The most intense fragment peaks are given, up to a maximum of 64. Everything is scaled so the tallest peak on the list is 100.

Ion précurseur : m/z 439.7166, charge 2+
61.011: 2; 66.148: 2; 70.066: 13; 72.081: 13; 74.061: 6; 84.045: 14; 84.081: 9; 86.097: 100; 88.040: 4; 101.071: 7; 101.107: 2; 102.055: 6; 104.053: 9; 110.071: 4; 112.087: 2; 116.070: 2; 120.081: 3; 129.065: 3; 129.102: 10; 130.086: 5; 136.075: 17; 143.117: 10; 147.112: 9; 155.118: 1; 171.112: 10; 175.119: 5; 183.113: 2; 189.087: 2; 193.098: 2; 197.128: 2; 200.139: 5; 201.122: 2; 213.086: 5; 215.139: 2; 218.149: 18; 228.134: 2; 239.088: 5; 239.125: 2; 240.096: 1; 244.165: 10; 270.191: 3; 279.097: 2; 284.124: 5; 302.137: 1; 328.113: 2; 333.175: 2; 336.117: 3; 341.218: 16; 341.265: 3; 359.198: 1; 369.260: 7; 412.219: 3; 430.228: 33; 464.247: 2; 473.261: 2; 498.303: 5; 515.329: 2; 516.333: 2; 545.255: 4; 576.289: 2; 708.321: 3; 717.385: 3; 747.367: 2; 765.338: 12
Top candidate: LGYDPDAK [99%]
Modifications: none
Calculated mass: 877.4181 Da
Precursor error: +0.6 ppm
Intensity explained: 64%
Backbone bonds with an ion: 7 of 7
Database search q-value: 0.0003
Protein match: WD repeat-containing protein 46 (Wdr46, Q9Z0H1)
Measured neutral mass: 877.419 Da
Fragment annotation:
* 86.097 = immonium L/I
* 430.228 = y4+
* 218.149 = y2+
* 136.075 = immonium Y
* 70.066 = immonium P
* 765.338 = y7+
* 143.117 = a2+
* 171.112 = b2+
* 129.102 = y1-H2O+
* 147.112 = y1+
* 84.081 = immonium K-NH3
* 213.086 = int DP
* 130.086 = y1-NH3+
* 284.124 = int PDA
* 200.139 = y2-H2O+
* 545.255 = y5+
* 88.040 = immonium D
* 708.321 = y6+
* 412.219 = y4-H2O+
* 336.117 = int GYD
* 279.097 = int YD
* 333.175 = y3+
* 328.113 = int DPD
* 101.107 = immonium K
* 201.122 = y2-NH3+

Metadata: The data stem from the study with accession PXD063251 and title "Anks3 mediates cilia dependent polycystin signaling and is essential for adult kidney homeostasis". Organism: Mus musculus. Conditions of this sample: strain: Pkd1 flox/flox; Pax8rtTA; TetOCre; material: primary kidney cell culture; extract: anti-Anks3 immunoprecipitate, 75 kDa gel band. Digested with trypsin. Instrument used: Q Exactive Plus.